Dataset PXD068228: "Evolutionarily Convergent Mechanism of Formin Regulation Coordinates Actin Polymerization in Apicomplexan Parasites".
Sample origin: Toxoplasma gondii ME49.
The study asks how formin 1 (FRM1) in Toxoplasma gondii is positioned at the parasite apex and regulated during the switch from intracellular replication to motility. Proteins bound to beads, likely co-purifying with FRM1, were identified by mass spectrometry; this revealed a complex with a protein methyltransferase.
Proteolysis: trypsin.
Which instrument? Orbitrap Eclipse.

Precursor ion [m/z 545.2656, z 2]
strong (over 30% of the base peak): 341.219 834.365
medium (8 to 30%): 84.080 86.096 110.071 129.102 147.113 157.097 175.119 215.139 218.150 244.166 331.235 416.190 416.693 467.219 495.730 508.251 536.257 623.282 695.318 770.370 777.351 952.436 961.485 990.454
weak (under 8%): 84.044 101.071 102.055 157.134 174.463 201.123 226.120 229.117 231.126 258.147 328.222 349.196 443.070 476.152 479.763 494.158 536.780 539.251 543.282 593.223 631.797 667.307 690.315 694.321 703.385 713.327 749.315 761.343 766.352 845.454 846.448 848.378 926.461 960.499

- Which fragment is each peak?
  y1 at 147.11, y2 at 244.17, y3 at 341.22, y5 at 543.28, y6 at 690.32, y7 at 777.35, y8 at 834.37, y9^2+ at 467.22, y10 at 990.45, y10^2+ at 495.73, b2 at 157.10, b8 at 749.32, y8-CH4SO at 770.37, y10-CH4SO at 926.46, a2 at 129.10, precursor-H2O^2+ at 536.26, immonium K-NH3 at 84.08

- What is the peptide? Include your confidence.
  VGVGSM(+15.99)SDPPK 0.99

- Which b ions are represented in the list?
  b2 and b8.